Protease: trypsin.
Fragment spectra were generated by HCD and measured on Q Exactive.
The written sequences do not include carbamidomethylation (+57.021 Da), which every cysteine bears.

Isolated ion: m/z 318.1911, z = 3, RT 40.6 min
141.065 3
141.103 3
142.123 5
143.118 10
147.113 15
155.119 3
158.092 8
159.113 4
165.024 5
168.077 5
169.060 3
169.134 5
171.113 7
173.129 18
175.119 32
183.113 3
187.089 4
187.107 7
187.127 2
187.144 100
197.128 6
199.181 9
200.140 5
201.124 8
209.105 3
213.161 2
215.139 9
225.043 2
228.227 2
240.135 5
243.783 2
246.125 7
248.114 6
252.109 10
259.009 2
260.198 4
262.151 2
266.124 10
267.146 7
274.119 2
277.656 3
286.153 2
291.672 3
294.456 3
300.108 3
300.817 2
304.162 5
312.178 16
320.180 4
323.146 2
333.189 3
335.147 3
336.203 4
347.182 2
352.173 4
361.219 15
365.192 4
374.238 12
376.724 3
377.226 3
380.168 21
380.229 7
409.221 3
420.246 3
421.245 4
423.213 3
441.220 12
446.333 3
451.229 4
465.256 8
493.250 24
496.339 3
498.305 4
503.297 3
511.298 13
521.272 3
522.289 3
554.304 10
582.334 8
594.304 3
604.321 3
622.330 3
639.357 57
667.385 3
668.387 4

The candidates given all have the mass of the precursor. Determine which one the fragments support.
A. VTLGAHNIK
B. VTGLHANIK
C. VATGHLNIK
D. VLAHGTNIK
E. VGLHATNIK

(A)
Tally of matched b and y ions: 11 for A, 8 for B, 5 for C, 5 for D and 4 for E.

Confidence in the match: almost certain
Interpreted peaks: 639.36 [y6] | 380.17 [int. GAHN] | 173.13 [a2] | 147.11 [y1] | 511.30 [y4] | 374.24 [y3] | 266.12 [int. GAH] | 582.33 [y5] | 201.12 [b2] | 365.19 [int. HNI] | 320.18 [y6++] | 260.20 [y2] | 622.33 [y6-NH3] | 183.11 [b2-H2O] | 376.72 [y7++] | 291.67 [y5++] | 323.15 [int. AHN] | 347.18 [b7++]